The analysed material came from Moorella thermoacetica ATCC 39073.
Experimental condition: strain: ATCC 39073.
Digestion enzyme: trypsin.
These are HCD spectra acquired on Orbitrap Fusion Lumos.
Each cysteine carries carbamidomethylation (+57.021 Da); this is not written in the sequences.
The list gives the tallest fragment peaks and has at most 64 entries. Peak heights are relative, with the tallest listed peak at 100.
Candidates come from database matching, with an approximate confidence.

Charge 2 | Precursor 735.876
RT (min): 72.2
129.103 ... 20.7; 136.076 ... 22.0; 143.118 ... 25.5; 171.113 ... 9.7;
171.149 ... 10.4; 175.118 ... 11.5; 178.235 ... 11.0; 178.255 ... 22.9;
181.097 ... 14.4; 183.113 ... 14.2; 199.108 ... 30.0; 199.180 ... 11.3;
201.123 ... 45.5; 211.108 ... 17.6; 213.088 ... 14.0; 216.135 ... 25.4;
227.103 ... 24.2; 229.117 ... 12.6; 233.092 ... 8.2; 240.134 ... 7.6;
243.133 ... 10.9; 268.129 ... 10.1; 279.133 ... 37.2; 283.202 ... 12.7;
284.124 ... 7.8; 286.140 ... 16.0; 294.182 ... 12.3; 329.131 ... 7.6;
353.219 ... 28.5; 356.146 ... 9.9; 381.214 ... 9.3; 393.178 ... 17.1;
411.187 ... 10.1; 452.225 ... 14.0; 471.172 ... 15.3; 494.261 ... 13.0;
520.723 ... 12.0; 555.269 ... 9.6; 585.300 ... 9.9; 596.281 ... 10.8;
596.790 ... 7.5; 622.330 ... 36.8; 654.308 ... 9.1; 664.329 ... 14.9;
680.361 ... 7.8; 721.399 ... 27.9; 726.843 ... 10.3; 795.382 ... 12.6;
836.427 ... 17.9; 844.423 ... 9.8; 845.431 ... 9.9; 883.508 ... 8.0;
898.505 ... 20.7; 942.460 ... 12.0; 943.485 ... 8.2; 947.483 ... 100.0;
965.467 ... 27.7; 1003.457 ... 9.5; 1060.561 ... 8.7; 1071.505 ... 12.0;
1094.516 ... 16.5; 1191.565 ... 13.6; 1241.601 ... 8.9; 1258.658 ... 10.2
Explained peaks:
* 294.182 = y2
* 494.261 = y4
* 622.330 = y5
* 721.399 = y6
* 947.483 = y8
* 1060.561 = y9
* 1258.658 = y11
* 213.088 = b2
* 411.187 = b4
* 129.103 = y1-H2O
* 393.178 = b4-H2O
* 654.308 = PEVQEA internal
Best candidate: PDPTIPEVQEAFK
Est. probability: 0.99
Competing matches: none
Explained intensity: 27%
Cleavage: one end was not made by the enzyme